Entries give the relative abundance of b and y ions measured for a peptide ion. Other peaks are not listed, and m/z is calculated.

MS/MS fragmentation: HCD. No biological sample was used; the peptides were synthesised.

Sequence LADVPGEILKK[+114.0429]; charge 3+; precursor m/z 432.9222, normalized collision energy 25
185.128	17	b2+
261.156	4	y1+
300.155	18	b3+
308.213	1	y4++
389.251	5	y2+
399.224	6	b4+
449.771	100	y7++
499.306	6	y8++
502.335	10	y3+
615.419	6	y4+
682.341	3	b7+
744.461	4	y5+
801.483	8	y6+
898.536	20	y7+

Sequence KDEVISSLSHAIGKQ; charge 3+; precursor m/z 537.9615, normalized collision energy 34
147.076	100	y1+
244.129	21	b2+
275.171	13	y2+
293.166	2	b5++
327.190	31	y6++
332.193	32	y3+
336.682	2	b6++
370.706	14	y7++
373.172	9	b3+
445.277	19	y4+
470.764	4	y9++
472.240	19	b4+
480.256	2	b9++
514.280	18	y10++
516.314	34	y5+
548.785	35	b10++
570.822	21	y11++
584.304	45	b11++
585.324	17	b5+
620.356	9	y12++
640.846	11	b12++
653.373	18	y6+
669.357	7	b13++
672.356	5	b6+
684.878	6	y13++
733.404	9	b14++
740.405	19	y7+
742.391	20	y14++
759.388	14	b7+
853.489	5	y8+
872.472	7	b8+
940.521	11	y9+
959.504	16	b9+
1027.553	25	y10+
1096.563	2	b10+
1140.637	8	y11+
1167.600	3	b11+
1337.706	2	b13+

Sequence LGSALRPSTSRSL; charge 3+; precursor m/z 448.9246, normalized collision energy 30
171.113	7	b2+
452.254	2	y8++
508.796	10	y9++
544.315	8	y10++
587.831	39	y11++
607.336	18	b12++
616.341	100	y12++
747.400	5	y7+

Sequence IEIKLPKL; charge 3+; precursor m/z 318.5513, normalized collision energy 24
132.102	15	y1+
179.128	4	y3++
235.670	2	y4++
242.660	2	b4++
243.134	26	b2+
260.197	14	y2+
299.202	3	b5++
299.718	12	y5++
356.218	4	b3+
356.260	26	y6++
357.250	67	y3+
411.776	100	b7++
420.781	44	y7++
470.334	25	y4+
484.313	14	b4+
597.397	2	b5+
598.429	29	y5+

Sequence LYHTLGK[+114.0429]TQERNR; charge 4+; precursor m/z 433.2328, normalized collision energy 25
175.119	1	y1+
223.135	1	y3++
258.134	1	b4++
277.155	3	b2+
349.188	8	y7+++
351.686	3	y5++
368.195	6	y8+++
402.210	25	y6++
405.890	3	y9+++
414.214	8	b3+
429.223	7	b10+++
439.573	3	y10+++
464.256	2	b7++
485.259	56	y11+++
515.261	9	b4+
523.279	14	y7++
539.613	100	y12+++
551.789	42	y8++
608.331	12	y9++
628.345	1	b5+
658.855	33	y10++
685.367	1	b6+

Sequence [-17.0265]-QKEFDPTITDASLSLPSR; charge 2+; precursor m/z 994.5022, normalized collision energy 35
175.119	12	y1+
240.134	41	b2+
262.151	2	y2+
359.204	47	y3+
369.177	40	b3+
472.288	11	y4+
516.245	24	b4+
559.320	17	y5+
631.272	51	b5+
672.404	9	y6+
679.370	2	y13++
728.325	1	b6+
759.436	15	y7+
829.373	7	b7+
830.473	58	y8+
942.457	3	b8+
945.500	22	y9+
1046.548	65	y10+
1158.531	2	b10+
1159.632	21	y11+
1260.679	13	y12+
1357.732	100	y13+
1472.759	10	y14+
1619.828	2	y15+

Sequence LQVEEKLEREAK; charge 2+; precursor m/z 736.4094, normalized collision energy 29
218.150	22	y2+
242.150	100	b2+
341.218	15	b3+
566.304	15	y9++
599.304	12	b5+
615.838	69	y10++
632.336	16	y5+
663.357	45	b11++
679.867	36	y11++
727.398	100	b6+
745.420	15	y6+
840.483	17	b7+
873.515	45	y7+
1002.558	46	y8+
1131.600	67	y9+
1230.669	83	y10+
1254.669	16	b10+
1325.706	14	b11+

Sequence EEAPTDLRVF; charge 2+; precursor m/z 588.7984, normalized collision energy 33
166.086	6	y1+
259.092	36	b2+
265.155	2	y2+
330.130	4	b3+
421.256	11	y3+
424.237	78	y7++
459.756	5	y8++
534.340	63	y4+
649.367	34	y5+
750.414	52	y6+
847.467	100	y7+
918.504	32	y8+

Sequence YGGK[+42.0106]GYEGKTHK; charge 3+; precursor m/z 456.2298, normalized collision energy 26
147.113	5	y1+
221.092	10	b2+
278.114	1	b3+
284.172	2	y2+
285.672	6	y5++
350.193	1	y6++
385.219	3	y3+
448.219	3	b4+
460.235	8	y8++
505.241	4	b5+
545.288	6	y9++
570.336	7	y5+
573.799	27	y10++
602.309	100	y11++
610.788	3	b11++
668.304	2	b6+
699.378	4	y6+
862.442	2	y7+
919.463	8	y8+

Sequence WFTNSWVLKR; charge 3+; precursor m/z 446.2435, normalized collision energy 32
175.119	43	y1+
208.653	4	y3++
258.187	6	y4++
303.214	26	y2+
334.155	4	b2+
351.227	5	y5++
394.742	13	y6++
416.298	89	y3+
435.203	1	b3+
451.764	20	y7++
502.288	30	y8++
515.366	100	y4+
575.822	24	y9++
636.278	1	b5+
701.446	38	y5+
788.478	46	y6+
902.521	34	y7+
1003.568	9	y8+

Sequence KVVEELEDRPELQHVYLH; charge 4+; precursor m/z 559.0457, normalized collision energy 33
156.077	100	y1+
228.171	7	b2+
269.161	19	y2+
327.239	3	b3+
334.679	16	y5++
431.235	3	y10+++
432.224	21	y3+
455.251	2	y7++
456.282	2	b4+
469.577	7	y11+++
531.293	14	y4+
549.793	1	b9++
550.286	7	y13+++
568.298	11	y9++
585.324	3	b5+
593.300	3	y14+++
601.320	3	b15+++
636.315	4	y15+++
646.349	4	y10++
655.674	2	b16+++
662.841	7	b11++
668.352	9	y5+
669.337	14	y16+++
702.360	2	y17+++
703.862	4	y11++
719.383	6	b12++
768.384	8	y12++
783.412	11	b13++
824.926	8	y13++
851.942	3	b14++
889.447	12	y14++
953.968	14	y15++
1003.503	2	y16++

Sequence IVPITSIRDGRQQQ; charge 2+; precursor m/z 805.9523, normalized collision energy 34
147.076	11	y1+
213.160	16	b2+
275.135	2	y2+
310.213	6	b3+
403.194	2	y3+
500.768	1	y8++
544.284	3	y9++
594.808	3	y10++
604.859	8	b11++
616.316	43	y5+
668.888	5	b12++
699.876	100	y12++
731.343	14	y6+
732.918	14	b13++
749.410	10	y13++
880.561	4	b8+
995.588	26	b9+
1087.560	2	y9+
1208.711	2	b11+
1398.745	8	y12+